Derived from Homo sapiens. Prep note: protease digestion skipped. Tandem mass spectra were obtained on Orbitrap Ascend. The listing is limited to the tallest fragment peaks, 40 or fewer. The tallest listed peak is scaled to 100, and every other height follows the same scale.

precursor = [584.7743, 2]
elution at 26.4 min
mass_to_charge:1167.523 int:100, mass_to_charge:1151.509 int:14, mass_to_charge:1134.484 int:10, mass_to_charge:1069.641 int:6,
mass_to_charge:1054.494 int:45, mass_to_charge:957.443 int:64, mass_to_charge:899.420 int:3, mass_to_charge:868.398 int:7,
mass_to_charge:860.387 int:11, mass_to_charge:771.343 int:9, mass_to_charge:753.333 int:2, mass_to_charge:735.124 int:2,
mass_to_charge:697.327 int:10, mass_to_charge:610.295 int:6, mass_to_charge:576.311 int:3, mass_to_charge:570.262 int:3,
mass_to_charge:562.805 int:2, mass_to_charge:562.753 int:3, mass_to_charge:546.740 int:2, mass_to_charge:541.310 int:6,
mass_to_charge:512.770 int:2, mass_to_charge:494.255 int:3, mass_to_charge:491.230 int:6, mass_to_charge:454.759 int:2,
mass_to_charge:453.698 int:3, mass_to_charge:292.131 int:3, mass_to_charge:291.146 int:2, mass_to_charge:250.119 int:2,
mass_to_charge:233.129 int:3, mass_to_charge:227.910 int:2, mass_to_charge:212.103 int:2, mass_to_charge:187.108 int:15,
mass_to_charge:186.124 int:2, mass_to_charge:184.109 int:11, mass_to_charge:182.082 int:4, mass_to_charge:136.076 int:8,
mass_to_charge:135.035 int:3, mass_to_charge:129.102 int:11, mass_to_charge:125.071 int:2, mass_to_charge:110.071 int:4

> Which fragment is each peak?
y9 957.44, y10 1054.49, y2 187.11, a2 184.11, y8 860.39, y7 697.33, imm. Y 136.08, y6 610.30, imm. H 110.07, b3-NH3 292.13, b3-H2O 291.15, b2 212.10

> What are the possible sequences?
{"NPPYSAQSHPA": "confident"}